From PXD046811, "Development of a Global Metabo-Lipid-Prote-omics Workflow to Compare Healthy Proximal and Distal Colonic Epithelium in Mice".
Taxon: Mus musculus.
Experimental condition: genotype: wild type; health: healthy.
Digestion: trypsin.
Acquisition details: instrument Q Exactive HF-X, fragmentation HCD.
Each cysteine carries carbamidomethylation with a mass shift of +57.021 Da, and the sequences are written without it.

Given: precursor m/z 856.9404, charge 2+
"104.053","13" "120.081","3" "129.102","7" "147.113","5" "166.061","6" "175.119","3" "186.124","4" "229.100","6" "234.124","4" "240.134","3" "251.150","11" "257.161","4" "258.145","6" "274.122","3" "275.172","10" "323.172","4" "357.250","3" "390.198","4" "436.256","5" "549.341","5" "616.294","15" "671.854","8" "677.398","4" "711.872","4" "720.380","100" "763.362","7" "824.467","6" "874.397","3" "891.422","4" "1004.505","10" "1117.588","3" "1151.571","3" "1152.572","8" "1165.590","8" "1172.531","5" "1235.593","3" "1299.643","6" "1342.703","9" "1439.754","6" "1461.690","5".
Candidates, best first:
1. AAMPPQIIQFPEDQK - 99%
PTMs: none; Formula: C77H121N19O23S; Intensity explained: 76%; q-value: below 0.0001; From protein: Myosin light chain kinase, smooth muscle (Mylk, Q6PDN3); Position in protein: 1256-1270; Taxon: Mus musculus; Observed mass: 1711.866 Da
Matched peaks:
"104.053","13" [Imm-M] "120.081","3" [Imm-F] "129.102","7" [y1-H2O] "147.113","5" [y1] "166.061","6" [unassigned] "175.119","3" [unassigned] "186.124","4" [unassigned] "229.100","6" [int MP] "234.124","4" [unassigned] "240.134","3" [unassigned] "251.150","11" [unassigned] "257.161","4" [y2-H2O] "258.145","6" [y2-NH3] "274.122","3" [b3] "275.172","10" [y2] "323.172","4" [int PPQ] "357.250","3" [unassigned] "390.198","4" [y3] "436.256","5" [int PPQI] "549.341","5" [int PPQII] "616.294","15" [y5] "671.854","8" [y11 2+] "677.398","4" [int PPQIIQ] "711.872","4" [y12-NH3 2+] "720.380","100" [y12 2+] "763.362","7" [y6] "824.467","6" [unassigned] "874.397","3" [y7-NH3] "891.422","4" [y7] "1004.505","10" [y8] "1117.588","3" [y9] "1151.571","3" [unassigned] "1152.572","8" [unassigned] "1165.590","8" [unassigned] "1172.531","5" [unassigned] "1235.593","3" [unassigned] "1299.643","6" [unassigned] "1342.703","9" [y11] "1439.754","6" [y12] "1461.690","5" [unassigned].